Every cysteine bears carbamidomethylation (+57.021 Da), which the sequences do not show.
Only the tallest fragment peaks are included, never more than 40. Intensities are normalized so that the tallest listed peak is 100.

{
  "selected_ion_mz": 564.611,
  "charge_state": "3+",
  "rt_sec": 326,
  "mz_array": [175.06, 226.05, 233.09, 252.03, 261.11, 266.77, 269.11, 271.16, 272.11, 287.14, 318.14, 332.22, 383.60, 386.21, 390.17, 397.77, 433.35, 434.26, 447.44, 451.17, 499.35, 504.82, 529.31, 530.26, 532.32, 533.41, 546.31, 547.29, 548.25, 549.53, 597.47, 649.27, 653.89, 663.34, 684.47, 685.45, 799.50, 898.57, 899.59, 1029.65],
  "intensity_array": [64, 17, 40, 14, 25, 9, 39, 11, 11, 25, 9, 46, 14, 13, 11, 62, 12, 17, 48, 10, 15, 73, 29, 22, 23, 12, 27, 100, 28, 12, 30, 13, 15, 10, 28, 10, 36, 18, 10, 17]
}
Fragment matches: [(175.06, "y1"), (272.11, "y2"), (386.21, "y3"), (499.35, "y4"), (684.47, "y6"), (799.50, "y7"), (898.57, "y8"), (1029.65, "y9"), (649.27, "y11 2+"), (433.35, "y11 3+"), (532.32, "b4"), (266.77, "b4 2+"), (663.34, "b5"), (332.22, "b5 2+"), (397.77, "b6 2+"), (447.44, "b7 2+"), (504.82, "b8 2+"), (597.47, "b10 2+"), (653.89, "b11 2+"), (685.45, "y6 isotope"), (899.59, "y8 isotope")]
Best match: TRHHMMVDGQINPR [0.99]
Matched intensity: 55%
Backbone bonds with an ion: 10 of 13
Protein match: Rhodanese domain-containing protein (Tb06.30P15.560, Q586G5)
Residues: 14-27
Organism: Trypanosoma brucei
Stretches of unproven order: T1-H3, G9-Q10

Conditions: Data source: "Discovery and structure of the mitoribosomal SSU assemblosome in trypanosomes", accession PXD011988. Sample origin: Trypanosoma brucei brucei TREU927. Experimental condition: strain: TREU927; material: affinity-purified mitoribosomal small subunit assembly intermediate. Digest: trypsin. The data come from LTQ Orbitrap Elite. Fragment masses are of low resolution, good to about 0.5 m/z.